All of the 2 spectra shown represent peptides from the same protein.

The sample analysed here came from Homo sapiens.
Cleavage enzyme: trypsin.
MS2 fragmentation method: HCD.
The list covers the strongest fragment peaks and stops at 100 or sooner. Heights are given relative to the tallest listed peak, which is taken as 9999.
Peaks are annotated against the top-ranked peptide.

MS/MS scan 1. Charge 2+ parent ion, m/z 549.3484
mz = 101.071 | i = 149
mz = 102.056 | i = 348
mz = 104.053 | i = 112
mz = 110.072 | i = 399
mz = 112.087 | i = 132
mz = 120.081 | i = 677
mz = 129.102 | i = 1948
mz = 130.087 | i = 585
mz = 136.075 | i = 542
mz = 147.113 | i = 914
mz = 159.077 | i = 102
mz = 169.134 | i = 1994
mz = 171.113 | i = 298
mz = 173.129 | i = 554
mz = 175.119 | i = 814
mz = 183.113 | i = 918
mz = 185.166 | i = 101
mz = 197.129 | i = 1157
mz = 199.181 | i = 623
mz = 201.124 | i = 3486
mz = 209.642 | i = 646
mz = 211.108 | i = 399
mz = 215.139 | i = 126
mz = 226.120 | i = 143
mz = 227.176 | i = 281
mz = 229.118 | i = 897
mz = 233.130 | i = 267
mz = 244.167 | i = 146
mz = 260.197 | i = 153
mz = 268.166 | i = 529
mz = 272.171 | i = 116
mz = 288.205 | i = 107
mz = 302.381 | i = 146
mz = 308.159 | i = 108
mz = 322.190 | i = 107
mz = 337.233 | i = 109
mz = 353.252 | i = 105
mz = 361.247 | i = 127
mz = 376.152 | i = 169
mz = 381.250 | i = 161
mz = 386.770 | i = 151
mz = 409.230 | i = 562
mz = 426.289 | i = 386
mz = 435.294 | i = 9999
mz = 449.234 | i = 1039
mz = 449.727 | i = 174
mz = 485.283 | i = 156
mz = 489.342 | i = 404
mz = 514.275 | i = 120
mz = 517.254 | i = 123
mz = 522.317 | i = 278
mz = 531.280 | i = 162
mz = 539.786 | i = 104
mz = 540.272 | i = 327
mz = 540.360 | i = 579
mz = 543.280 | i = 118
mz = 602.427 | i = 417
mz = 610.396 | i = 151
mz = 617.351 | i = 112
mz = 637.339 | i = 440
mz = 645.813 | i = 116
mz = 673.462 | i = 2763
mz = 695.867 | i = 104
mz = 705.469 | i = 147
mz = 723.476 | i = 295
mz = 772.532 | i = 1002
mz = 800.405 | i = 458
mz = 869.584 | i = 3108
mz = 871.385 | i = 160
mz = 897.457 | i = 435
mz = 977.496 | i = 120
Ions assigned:
y1 +K 147.11
y2 +L 260.20
y3 +T 361.25
y4 +K 489.34
y5 +I 602.43
y6 +A 673.46
y6 2+ 337.23
y7 +V 772.53
y7 2+ 386.77
y8 +P 869.58
y8 2+ 435.29
b2 +EV 229.12
y1-H2O 129.10
y1-NH3 130.09
y8-H2O 2+ 426.29
b2-H2O 211.11
b3-H2O 308.16
a1 102.06
a2 201.12
internal VP-CO 169.13
internal VA 171.11
internal VP 197.13
internal TL 215.14
internal PVA 268.17
internal PVAI 381.25
internal PVAIKT 610.40
Peptide matches: {"EVPVAIKTLK": "very strong, 99%"}

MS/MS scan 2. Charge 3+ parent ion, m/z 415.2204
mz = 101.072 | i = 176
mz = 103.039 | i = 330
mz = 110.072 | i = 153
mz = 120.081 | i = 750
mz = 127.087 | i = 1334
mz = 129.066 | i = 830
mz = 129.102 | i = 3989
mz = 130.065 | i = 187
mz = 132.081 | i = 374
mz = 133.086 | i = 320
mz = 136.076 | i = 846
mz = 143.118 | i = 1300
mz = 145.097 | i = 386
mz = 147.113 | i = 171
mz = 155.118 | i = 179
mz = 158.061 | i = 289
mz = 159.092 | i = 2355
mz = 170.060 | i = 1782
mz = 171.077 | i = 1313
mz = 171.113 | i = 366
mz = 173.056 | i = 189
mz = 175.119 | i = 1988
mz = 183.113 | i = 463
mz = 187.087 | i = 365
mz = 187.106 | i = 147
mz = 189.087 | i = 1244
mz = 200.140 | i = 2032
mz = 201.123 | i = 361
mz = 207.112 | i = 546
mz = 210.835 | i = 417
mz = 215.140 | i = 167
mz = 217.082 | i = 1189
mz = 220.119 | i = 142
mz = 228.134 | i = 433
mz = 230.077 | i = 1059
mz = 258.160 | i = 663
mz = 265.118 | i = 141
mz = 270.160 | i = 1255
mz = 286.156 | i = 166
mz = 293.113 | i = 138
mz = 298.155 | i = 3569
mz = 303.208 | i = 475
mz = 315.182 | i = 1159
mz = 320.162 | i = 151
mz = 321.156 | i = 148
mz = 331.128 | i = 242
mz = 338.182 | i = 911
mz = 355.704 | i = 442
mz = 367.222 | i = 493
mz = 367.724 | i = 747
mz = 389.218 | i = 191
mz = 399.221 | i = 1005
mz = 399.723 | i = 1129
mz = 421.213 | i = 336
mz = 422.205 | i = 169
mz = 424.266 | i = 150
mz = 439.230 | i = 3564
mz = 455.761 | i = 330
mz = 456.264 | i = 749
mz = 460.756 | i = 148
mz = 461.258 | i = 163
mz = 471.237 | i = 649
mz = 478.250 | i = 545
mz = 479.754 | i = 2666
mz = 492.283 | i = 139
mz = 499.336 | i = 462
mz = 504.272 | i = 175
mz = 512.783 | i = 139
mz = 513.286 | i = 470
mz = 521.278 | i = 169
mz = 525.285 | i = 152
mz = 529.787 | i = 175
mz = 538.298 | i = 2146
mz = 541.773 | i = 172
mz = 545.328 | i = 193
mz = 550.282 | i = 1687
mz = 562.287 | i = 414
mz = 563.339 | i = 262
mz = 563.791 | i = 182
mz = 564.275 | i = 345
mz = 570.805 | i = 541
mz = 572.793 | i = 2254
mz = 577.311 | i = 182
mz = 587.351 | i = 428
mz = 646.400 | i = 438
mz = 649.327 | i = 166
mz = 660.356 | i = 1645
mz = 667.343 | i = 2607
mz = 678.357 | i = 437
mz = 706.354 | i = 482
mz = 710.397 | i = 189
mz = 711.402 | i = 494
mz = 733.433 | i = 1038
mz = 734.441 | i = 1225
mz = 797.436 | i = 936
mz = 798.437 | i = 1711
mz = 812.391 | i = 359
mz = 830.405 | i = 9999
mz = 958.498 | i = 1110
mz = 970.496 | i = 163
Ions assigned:
y1 +R 175.12
y2 +Y 338.18
y3 +T 439.23
y3 2+ 220.12
y4 +V 538.30
y5 +E 667.34
y6 +Y 830.41
y7 +K 958.50
y7 2+ 479.75
y8 2+ +W 572.79
b2 +VW 286.16
b4 +KY 577.31
b5 +E 706.35
y2-NH3 321.16
y3-NH3 422.21
y5-H2O 649.33
y6-H2O 812.39
y7-NH3 2+ 471.24
y8-H2O 2+ 563.79
y8-NH3 2+ 564.28
a2 258.16
a5 678.36
internal VT-H2O 183.11
internal VT 201.12
internal TY 265.12
internal YE 293.11
internal WK 315.18
imm. Y 136.08
imm. W 159.09
Peptide matches: {"VWKYEVTYR": "very strong, 99%"}

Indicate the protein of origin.
Ephrin type-A receptor 2 (EPHA2, P29317).

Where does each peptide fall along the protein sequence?
VWKYEVTYR (466-474), EVPVAIKTLK (640-649).

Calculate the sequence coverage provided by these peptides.
Sequence coverage: 19/976 residues, 2%.